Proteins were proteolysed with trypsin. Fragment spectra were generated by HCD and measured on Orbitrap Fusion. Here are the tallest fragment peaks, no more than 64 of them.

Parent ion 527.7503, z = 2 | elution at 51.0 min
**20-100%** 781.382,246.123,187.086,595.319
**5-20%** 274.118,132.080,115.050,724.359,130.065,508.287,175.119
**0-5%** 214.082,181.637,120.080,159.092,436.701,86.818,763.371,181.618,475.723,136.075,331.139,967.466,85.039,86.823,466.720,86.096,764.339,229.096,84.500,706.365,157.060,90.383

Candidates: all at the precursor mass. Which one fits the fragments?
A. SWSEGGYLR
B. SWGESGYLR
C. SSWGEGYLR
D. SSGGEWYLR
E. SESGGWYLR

Result: B, SWGESGYLR. The b and y ion matches total 5 for A, 8 for B, 3 for C, 2 for D and 2 for E.

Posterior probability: 99%
What each peak is: 175.119 y1; 508.287 y4; 595.319 y5; 724.359 y6; 781.382 y7; 967.466 y8; 274.118 b2; 331.139 b3; 763.371 y7-H2O; 475.723 y8-NH3 2+; 246.123 a2; 86.096 imm(L/I); 136.075 imm(Y); 159.092 imm(W)